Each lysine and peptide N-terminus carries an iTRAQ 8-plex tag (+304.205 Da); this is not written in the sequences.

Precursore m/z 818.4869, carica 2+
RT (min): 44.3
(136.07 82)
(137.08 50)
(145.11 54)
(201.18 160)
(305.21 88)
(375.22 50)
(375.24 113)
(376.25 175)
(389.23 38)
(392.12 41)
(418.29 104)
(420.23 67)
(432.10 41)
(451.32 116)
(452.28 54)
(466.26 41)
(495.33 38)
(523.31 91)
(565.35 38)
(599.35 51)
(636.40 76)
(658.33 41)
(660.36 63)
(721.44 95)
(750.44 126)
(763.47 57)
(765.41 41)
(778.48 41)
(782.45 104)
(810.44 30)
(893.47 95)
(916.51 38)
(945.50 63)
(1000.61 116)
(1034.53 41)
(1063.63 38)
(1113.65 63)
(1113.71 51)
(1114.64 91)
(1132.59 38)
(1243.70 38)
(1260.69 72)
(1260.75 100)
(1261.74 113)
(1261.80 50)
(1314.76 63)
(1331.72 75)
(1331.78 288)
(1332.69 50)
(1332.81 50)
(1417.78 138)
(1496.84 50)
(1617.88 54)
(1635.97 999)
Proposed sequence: AFINLLGIDVTR [0.99]
Formula: C68[13C]7H126N19[15N]O20; Precursor error: -4.3 ppm; Protein match: Phosphoesterase (TEU_09880, A0A097QVW1); Residues: 209-220
Assignments: b1 at 376.25, a2 at 495.33, b2 at 523.31, b3 at 636.40, y6 at 660.36, b4 at 750.44, y10 at 1113.65, y11-NH3 at 1243.70, b9 at 1261.74, prec at 1635.97

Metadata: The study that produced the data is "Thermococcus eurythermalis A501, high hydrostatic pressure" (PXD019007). Organism: Thermococcus eurythermalis. The sample: strain: A501; material: cells; medium: Thermococcales rich medium; genome: CP008887-CP008888. The enzyme used for digestion was trypsin. Instrument used: TripleTOF 5600.